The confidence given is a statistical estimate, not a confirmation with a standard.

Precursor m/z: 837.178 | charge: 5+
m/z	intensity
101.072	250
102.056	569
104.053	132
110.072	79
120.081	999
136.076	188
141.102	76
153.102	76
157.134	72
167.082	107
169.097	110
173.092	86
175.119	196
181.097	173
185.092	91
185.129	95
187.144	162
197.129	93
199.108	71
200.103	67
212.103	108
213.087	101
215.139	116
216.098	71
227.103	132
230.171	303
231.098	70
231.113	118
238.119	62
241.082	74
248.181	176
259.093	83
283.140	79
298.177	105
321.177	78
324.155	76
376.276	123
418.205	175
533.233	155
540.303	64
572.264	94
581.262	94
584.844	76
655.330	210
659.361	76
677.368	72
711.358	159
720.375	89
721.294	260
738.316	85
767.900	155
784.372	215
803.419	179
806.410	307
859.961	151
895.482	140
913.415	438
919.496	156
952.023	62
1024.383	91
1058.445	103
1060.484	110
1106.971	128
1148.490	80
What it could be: {"[+229.1629]-YFDEEFTAQTITIT[+79.9663]PPEK[+229.1629]YDDDGMDGMDNER": "70%", "[+229.1629]-YFDEEFT[+79.9663]AQTITITPPEK[+229.1629]YDDDGMDGMDNER": "10%"}
Same sequence; the site is what is uncertain.
Neutral mass: 4180.854 Da
Explained peaks for the leading candidate:
120.081 → Imm-F
102.056 → Imm-E
913.415 → b5
230.171 → intact tag
721.294 → y6
101.072 → Imm-Q
784.372 → b4
655.330 → b3
175.119 → y1
136.076 → Imm-Y
418.205 → y3
533.233 → y4
104.053 → Imm-M
1106.971 → y17^2
1060.484 → b6
1058.445 → y16^2
1024.383 → y9
738.316 → y17^3
1148.490 → y18-H3PO4^2
324.155 → int PPE
540.303 → b2

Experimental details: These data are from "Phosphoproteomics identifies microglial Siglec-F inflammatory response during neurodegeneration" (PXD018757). Taxonomy: Mus musculus. The sample: method: TMT labelled, phosphopeptide enrichment, LC-MS/MS. Protease: trypsin. Fragmentation | HCD.